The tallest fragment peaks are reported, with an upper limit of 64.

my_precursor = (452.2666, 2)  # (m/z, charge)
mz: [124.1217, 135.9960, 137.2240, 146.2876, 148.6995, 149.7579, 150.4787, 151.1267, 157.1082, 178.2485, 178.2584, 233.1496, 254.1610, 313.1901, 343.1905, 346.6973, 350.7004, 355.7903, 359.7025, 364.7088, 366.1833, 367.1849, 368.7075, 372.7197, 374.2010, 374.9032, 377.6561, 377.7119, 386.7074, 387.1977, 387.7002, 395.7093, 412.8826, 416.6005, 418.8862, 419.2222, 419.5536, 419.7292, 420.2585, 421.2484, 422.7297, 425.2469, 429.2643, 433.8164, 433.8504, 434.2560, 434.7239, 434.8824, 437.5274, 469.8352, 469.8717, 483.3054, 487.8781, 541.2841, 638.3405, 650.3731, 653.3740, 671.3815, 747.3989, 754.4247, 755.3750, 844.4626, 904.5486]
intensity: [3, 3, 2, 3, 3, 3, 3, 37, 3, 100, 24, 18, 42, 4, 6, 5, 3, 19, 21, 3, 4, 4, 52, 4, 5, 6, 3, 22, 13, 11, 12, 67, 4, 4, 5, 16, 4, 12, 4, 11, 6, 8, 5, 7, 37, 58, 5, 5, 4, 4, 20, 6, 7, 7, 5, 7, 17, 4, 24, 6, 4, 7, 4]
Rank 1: RPKTSTTL, 0.90
Chemical formula: C38H70N12O13 | Calculated monoisotopic mass: 902.5185 Da | Precursor mass error: +0.1 ppm | Backbone bonds with an ion: 3 of 7 | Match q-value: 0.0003 | From protein: Histone-lysine N-methyltransferase NSD2 (NSD2, O96028) | Protein positions: 1205-1212 | Organism: Homo sapiens
Fragment annotation:
y2: 233.15
b2: 254.16
b7-H2O++: 377.71
b4: 483.31
y6: 650.37
b6-H2O: 653.37
b6: 671.38
b7-H2O: 754.42

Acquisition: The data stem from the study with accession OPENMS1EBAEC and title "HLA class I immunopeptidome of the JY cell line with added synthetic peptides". The sample was taken from Homo sapiens. Protease digestion: not performed. Fragmentation used: CID.